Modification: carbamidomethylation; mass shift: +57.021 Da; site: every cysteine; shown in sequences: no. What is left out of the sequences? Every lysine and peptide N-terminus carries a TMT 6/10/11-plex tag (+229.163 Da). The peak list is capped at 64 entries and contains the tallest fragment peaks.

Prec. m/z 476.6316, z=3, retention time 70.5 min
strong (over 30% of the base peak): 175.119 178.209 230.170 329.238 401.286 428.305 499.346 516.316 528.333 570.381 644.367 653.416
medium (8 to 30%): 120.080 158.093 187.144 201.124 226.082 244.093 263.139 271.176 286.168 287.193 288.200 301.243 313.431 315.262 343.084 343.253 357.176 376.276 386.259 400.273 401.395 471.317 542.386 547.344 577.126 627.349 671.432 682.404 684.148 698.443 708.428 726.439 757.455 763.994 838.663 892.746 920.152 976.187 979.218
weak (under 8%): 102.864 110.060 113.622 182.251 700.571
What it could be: {"VVAATLQDIIR": "very high, 99%"}
Molecular formula: C61[13C]4H115N16[15N]O18
Precursor mass error: +1.3 ppm
Bond coverage: 10 of 10
Neutral mass: 1426.873 Da
Specificity: one end was not made by the enzyme
Explained peaks: {"175.119": "y1", "288.200": "y2", "401.286": "y3", "516.316": "y4", "644.367": "y5", "757.455": "y6", "329.238": "b1", "428.305": "b2", "499.346": "b3", "570.381": "b4", "671.432": "b5", "158.093": "y1-NH3", "271.176": "y2-NH3", "627.349": "y5-NH3", "653.416": "b5-H2O", "301.243": "a1", "542.386": "a4", "244.093": "int. QD", "357.176": "int. LQD", "230.170": "cleaved tag"}

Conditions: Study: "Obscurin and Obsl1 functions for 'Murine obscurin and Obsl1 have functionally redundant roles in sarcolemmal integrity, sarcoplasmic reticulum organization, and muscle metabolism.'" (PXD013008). Organism: Mus musculus. The study asks what unique and redundant roles obscurin and its homolog Obsl1 play in skeletal muscle, using obscurin knockout, muscle-specific Obsl1 knockout and double knockout mice. Tibialis anterior and soleus muscle proteomes were compared between control and knockout genotypes using isobaric labelling with all genotypes multiplexed in one set per muscle. Sample details: run type: fraction series; material: soleus muscle. The peptides come from proteins digested with trypsin. The measurements used LTQ Orbitrap Elite as the mass spectrometer and HCD for fragmentation.